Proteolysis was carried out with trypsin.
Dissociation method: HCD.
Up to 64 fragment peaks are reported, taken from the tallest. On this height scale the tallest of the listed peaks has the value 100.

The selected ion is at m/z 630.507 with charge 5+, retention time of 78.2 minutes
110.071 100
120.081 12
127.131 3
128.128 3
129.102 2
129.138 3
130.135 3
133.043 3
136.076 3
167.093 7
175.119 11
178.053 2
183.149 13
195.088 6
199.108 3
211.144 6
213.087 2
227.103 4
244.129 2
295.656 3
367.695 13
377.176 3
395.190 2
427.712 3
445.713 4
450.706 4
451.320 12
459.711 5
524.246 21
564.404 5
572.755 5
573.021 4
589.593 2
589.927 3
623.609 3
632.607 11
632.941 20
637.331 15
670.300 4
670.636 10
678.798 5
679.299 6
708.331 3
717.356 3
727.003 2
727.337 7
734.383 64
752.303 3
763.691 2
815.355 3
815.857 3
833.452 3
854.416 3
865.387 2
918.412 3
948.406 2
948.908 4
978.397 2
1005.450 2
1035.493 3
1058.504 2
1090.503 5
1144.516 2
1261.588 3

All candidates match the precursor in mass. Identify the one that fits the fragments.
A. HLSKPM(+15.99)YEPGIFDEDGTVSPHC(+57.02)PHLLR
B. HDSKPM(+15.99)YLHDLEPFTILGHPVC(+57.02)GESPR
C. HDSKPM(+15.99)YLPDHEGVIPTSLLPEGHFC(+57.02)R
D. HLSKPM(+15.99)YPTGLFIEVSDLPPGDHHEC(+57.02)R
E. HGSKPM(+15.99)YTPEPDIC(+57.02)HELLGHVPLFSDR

HGSKPM(+15.99)YTPEPDIC(+57.02)HELLGHVPLFSDR, listed as E. The number of matched b and y ions is 1 for A, 1 for B, 1 for C, 2 for D and 19 for E.

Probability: 0.99
Annotation: imm. H (110.071) | imm. F (120.081) | imm. C(cam) (133.043) | imm. Y (136.076) | a2 (167.093) | y1 (175.119) | PL-CO internal (183.149) | b2 (195.088) | TP internal (199.108) | PL internal (211.144) | PD internal (213.087) | PE internal (227.103) | y6^2 (367.695) | y3 (377.176) | b8-H2O^2 (450.706) | b8^2 (459.711) | y4 (524.246) | b10^2 (572.755) | b15^3 (589.593) | b15^3 M+1 (589.927) | b16^3 (632.607) | b16^3 M+1 (632.941) | y5 (637.331) | b17^3 (670.300) | b17^3 M+1 (670.636) | b12^2 (678.798) | b12^2 M+1 (679.299) | y6-NH3 (717.356) | b19^3 (727.003) | y6 (734.383) | PDIC(+57.02)HE internal (752.303) | b14^2 (815.355) | b14^2 M+1 (815.857) | y7 (833.452) | b8-CH4SO (854.416) | b8 (918.412) | b16^2 (948.406) | b16^2 M+1 (948.908) | b10 (1144.516)